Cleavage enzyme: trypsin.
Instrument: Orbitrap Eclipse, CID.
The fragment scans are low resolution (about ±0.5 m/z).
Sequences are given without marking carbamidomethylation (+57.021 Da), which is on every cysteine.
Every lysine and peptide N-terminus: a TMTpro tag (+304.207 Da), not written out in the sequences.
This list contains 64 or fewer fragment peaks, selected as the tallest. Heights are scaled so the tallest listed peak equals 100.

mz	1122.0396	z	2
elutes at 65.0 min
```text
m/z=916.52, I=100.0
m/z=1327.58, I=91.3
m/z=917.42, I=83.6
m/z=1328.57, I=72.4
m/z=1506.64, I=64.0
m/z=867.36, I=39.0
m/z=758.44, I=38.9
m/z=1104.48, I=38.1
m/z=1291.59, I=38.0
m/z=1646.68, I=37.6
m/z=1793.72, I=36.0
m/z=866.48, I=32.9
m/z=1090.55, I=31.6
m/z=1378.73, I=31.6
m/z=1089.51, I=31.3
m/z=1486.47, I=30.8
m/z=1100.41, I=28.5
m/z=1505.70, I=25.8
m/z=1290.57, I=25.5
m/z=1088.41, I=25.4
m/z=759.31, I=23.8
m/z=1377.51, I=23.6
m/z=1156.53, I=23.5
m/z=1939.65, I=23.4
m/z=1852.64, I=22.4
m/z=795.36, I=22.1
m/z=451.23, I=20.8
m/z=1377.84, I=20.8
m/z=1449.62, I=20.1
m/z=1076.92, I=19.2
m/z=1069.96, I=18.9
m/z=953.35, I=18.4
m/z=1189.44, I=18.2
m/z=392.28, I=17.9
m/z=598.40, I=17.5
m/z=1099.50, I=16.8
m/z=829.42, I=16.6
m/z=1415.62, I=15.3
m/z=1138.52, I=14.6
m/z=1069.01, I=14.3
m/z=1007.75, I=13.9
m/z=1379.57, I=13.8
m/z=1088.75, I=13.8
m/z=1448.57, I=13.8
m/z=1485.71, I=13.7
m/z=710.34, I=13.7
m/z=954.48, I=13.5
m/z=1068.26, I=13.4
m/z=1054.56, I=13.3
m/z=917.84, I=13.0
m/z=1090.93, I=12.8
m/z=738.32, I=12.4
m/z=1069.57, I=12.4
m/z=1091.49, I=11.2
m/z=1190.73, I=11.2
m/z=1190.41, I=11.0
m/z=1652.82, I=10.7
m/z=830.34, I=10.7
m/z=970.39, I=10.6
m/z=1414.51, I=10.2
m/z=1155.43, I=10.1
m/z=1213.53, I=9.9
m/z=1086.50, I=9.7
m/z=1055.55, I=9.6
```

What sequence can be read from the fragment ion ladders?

Given a precursor m/z of 1122.0396 and a charge of 2+, the neutral mass equals 2242.065 Da.

Series: y; read from: C-terminus; start: water plus a proton (19.018):
y1 451.23: +432.21 = K(+304.21)
y2 598.40: +147.17 = F
y3 758.44: +160.04 = C(+57.02)
y4 829.42: +70.98 = A
y5 916.52: +87.10 = S
y7 1088.41: +171.89 = possibly A + T, or D + G
y8 1189.44: +101.03 = T
y9 1290.57: +101.13 = T
y10 1377.51: +86.94 = S
y11 1448.57: +71.06 = A
y12 1505.70: +57.13 = G
MH+ minus the last y ion: 737.37 = a gap that this step does not resolve

Stepping through the b ions from the N-terminus, beginning from a proton (1.007):
b1 392.28: +391.27 = S with the terminal +304.21
b3 738.32: +346.04 = possibly C(+57.02) + W
b4 795.36: +57.04 = G
b5 866.48: +71.12 = A
b6 953.35: +86.87 = S
b7 1054.56: +101.21 = T
b8 1155.43: +100.87 = T
b10 1327.58: +172.15 = possibly A + T, or D + G
b11 1414.51: +86.93 = S
b12 1485.71: +71.20 = A
MH+ less water exceeds the last b ion by 739.35, corresponding to a gap that this step does not resolve

So far the sequence reads S[346.04]GASTT[172.15]SACFK, with masses in place of the unread parts.

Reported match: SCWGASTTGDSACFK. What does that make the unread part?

C(cam)W weighs 346.110, for the gap of 346.04.
GD weighs 172.048, for the gap of 172.15.
Calculated mass 2242.064 Da; observed 2242.065 Da.

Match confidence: very high
Matched peaks: 392.28 (b1); 451.23 (y1); 598.40 (y2); 710.34 (a3); 738.32 (b3); 758.44 (y3); 759.31 (y3 isotope); 795.36 (b4); 829.42 (y4); 830.34 (y4 isotope); 866.48 (b5); 916.52 (y5); 953.35 (b6); 954.48 (b6 isotope); 1054.56 (b7); 1055.55 (b7 isotope); 1088.41 (y7); 1155.43 (b8); 1189.44 (y8); 1190.41 (y8 isotope); 1290.57 (y9); 1327.58 (b10); 1328.57 (b10 isotope); 1377.51 (y10); 1414.51 (b11); 1448.57 (y11); 1485.71 (b12); 1505.70 (y12)